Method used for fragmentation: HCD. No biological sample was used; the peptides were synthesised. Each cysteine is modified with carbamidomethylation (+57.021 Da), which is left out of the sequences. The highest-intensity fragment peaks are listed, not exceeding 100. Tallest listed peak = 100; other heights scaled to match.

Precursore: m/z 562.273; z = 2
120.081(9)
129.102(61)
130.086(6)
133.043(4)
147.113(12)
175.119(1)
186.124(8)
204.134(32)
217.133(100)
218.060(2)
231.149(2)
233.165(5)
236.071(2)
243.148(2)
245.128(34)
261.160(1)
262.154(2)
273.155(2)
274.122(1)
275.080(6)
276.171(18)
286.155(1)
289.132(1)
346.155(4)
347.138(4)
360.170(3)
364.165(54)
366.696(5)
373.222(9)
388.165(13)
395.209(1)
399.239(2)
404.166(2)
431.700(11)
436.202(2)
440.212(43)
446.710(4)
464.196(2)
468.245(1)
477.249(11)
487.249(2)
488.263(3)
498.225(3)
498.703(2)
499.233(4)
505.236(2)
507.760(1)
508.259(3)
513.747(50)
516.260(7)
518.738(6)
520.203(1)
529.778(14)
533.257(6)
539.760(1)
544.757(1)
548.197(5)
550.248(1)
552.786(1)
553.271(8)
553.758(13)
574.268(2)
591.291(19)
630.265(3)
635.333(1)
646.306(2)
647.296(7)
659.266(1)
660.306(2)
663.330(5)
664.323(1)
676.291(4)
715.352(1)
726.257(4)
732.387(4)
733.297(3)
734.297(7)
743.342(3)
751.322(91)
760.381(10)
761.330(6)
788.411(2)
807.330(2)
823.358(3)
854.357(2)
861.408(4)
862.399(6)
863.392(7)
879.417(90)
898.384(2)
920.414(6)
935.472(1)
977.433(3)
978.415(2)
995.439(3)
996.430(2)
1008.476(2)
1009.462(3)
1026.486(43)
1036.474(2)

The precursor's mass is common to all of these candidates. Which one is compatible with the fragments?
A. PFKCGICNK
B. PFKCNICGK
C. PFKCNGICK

B, that is, PFKCNICGK. Count the b and y ions that match: 13 for A, 17 for B and 13 for C.

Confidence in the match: very high
Fragment assignments: 120.081 F immonium | 129.102 y1-H2O | 130.086 y1-NH3 | 133.043 C(cam) immonium | 147.113 y1 | 186.124 y2-H2O | 204.134 y2 | 217.133 a2 | 218.060 internal CG | 245.128 b2 | 274.122 internal IC | 275.080 internal CN | 276.171 internal FK | 289.132 internal KC | 346.155 y3-H2O | 347.138 y3-NH3 | 364.165 y3 | 373.222 b3 | 388.165 internal CNI | 431.700 y7-NH3++ | 436.202 internal FKC | 440.212 y7++ | 477.249 y4 | 505.236 y8-NH3++ | 513.747 y8++ | 516.260 internal KCNI | 533.257 b4 | 548.197 internal CNIC | 550.248 internal FKCN | 553.271 parent-H2O++ | 553.758 parent-NH3++ | 574.268 y5-NH3 | 591.291 y5 | 630.265 b5-NH3 | 647.296 b5 | 732.387 a6 | 734.297 y6-NH3 | 751.322 y6 | 760.381 b6 | 862.399 y7-NH3 | 879.417 y7 | 920.414 b7 | 977.433 b8 | 1009.462 y8-NH3 | 1026.486 y8